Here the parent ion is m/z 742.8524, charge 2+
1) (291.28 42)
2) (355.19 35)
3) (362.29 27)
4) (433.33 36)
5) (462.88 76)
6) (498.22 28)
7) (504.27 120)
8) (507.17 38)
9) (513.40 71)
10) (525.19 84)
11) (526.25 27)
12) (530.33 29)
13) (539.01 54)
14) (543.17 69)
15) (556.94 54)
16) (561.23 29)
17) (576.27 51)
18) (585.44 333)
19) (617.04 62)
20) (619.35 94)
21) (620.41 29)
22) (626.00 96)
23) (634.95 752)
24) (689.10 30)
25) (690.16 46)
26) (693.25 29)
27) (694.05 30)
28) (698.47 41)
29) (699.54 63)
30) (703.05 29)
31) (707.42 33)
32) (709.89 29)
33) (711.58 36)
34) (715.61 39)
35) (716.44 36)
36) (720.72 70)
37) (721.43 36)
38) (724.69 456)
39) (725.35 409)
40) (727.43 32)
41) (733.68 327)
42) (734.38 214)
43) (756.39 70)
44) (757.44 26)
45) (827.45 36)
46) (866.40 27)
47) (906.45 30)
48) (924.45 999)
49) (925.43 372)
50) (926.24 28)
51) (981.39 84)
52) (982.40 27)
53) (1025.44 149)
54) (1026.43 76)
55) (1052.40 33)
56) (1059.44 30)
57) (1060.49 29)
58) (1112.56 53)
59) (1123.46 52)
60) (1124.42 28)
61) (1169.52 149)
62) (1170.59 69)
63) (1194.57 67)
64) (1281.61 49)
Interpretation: SEVGSTPAHDAAASGK - 0.99
Modified residues: none
Calculated monoisotopic mass: 1483.6903 Da
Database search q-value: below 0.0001
Order not shown by the fragments: S1-E2, G15-K16
What each peak is:
1) (291.28 42) (y3)
2) (355.19 35) (b4-H2O)
3) (362.29 27) (y4)
4) (433.33 36) (y5)
5) (462.88 76) (?)
6) (498.22 28) (?)
7) (504.27 120) (y6)
8) (507.17 38) (?)
9) (513.40 71) (y11 2+)
10) (525.19 84) (?)
11) (526.25 27) (?)
12) (530.33 29) (?)
13) (539.01 54) (?)
14) (543.17 69) (b6-H2O)
15) (556.94 54) (?)
16) (561.23 29) (b6)
17) (576.27 51) (?)
18) (585.44 333) (y13 2+)
19) (617.04 62) (?)
20) (619.35 94) (y7)
21) (620.41 29) (y7 iso1)
22) (626.00 96) (y14-H2O 2+)
23) (634.95 752) (y14 2+)
24) (689.10 30) (?)
25) (690.16 46) (?)
26) (693.25 29) (?)
27) (694.05 30) (?)
28) (698.47 41) (?)
29) (699.54 63) (?)
30) (703.05 29) (?)
31) (707.42 33) (?)
32) (709.89 29) (?)
33) (711.58 36) (?)
34) (715.61 39) (?)
35) (716.44 36) (?)
36) (720.72 70) (?)
37) (721.43 36) (?)
38) (724.69 456) (?)
39) (725.35 409) (?)
40) (727.43 32) (?)
41) (733.68 327) (precursor-H2O 2+)
42) (734.38 214) (?)
43) (756.39 70) (y8)
44) (757.44 26) (y8 iso1)
45) (827.45 36) (y9)
46) (866.40 27) (b9)
47) (906.45 30) (y10-H2O)
48) (924.45 999) (y10)
49) (925.43 372) (y10 iso1)
50) (926.24 28) (?)
51) (981.39 84) (b10)
52) (982.40 27) (b10 iso1)
53) (1025.44 149) (y11)
54) (1026.43 76) (y11 iso1)
55) (1052.40 33) (b11)
56) (1059.44 30) (?)
57) (1060.49 29) (?)
58) (1112.56 53) (y12)
59) (1123.46 52) (b12)
60) (1124.42 28) (b12 iso1)
61) (1169.52 149) (y13)
62) (1170.59 69) (y13 iso1)
63) (1194.57 67) (b13)
64) (1281.61 49) (b14)

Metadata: Origin (species): Magallana gigas. Enzymatic digestion was performed using trypsin. Fragment masses are of low resolution, good to about 0.5 m/z.